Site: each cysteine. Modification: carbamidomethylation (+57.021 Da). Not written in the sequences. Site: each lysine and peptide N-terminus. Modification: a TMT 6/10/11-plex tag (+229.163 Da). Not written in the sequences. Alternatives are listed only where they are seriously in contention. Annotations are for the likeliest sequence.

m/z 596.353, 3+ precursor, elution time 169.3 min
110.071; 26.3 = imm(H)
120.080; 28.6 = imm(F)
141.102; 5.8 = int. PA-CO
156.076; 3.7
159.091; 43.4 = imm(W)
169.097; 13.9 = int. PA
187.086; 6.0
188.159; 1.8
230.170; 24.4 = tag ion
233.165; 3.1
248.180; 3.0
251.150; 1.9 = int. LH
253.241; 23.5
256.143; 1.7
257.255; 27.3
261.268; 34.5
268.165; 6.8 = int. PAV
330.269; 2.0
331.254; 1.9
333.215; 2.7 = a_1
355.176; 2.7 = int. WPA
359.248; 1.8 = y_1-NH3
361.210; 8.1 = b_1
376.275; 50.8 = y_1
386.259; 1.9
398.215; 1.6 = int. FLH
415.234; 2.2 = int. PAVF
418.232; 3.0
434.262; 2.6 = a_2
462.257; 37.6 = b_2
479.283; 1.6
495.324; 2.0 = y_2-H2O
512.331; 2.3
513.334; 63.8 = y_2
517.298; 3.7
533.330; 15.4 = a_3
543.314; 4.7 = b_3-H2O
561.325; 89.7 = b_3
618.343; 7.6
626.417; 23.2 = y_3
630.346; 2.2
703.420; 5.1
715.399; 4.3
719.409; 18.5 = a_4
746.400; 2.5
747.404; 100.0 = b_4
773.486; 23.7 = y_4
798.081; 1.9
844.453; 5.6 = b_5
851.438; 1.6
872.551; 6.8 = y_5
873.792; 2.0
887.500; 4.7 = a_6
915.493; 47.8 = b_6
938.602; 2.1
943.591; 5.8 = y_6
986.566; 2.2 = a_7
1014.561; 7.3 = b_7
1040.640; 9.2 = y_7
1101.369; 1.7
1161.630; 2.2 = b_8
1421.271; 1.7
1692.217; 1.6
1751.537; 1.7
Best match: MTVWPAVFLHK
Assignment confidence: 0.99
Mods: only the fixed ones
Monoisotopic mass: 1786.0370 Da
Explained intensity: 82%
Organism: Mytilus galloprovincialis
Observed mass: 1786.037 Da

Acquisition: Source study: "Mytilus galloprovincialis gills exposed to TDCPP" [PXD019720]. Species: Mytilus galloprovincialis. The peptides result from digestion with trypsin. The instrument was LTQ Orbitrap Elite.